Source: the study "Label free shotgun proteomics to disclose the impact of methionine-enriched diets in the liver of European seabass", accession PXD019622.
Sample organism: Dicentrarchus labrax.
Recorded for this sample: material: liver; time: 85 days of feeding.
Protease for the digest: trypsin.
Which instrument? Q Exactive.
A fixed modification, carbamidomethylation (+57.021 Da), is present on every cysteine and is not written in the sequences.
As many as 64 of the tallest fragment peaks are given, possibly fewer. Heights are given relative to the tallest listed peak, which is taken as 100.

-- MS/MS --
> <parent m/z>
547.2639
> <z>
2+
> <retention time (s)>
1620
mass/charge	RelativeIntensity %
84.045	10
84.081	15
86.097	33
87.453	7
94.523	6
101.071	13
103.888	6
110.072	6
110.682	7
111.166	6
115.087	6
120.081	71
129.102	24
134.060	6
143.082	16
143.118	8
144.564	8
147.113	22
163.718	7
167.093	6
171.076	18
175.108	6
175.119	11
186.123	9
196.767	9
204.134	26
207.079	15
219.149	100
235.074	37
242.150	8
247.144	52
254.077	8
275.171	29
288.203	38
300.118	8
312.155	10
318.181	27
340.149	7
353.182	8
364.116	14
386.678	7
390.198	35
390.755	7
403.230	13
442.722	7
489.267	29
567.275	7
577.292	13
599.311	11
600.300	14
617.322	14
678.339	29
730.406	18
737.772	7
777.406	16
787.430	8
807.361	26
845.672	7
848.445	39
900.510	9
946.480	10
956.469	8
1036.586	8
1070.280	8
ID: M[+15.9949]SELQVDAGK
Match confidence: 0.99
Modified residues: oxidation on M1 | Precursor error: +1.0 ppm | Explained intensity: 38% | Cleavages seen: 9 of 9 | Stretches of unproven order: none
Fragment assignments: imm. E-H2O at 84.045, imm. K-NH3 at 84.081, imm. L/I at 86.097, imm. Q at 101.071, y1-H2O+ at 129.102, y1+ at 147.113, b2-CH4SO+ at 171.076, y2-H2O+ at 186.123, y2+ at 204.134, a2+ at 207.079, b2+ at 235.074, y3+ at 275.171, b3-CH4SO+ at 300.118, b3+ at 364.116, y4+ at 390.198, y5+ at 489.267, y6-H2O+ at 599.311, y6-NH3+ at 600.300, y6+ at 617.322, y7+ at 730.406, y9+ at 946.480
Looks chimeric with: FVAVTSSNAAK [z=2] - b2+ at 247.144, b3+ at 318.181, y4+ at 403.230, y6+ at 577.292, y7+ at 678.339, y8+ at 777.406, y9+ at 848.445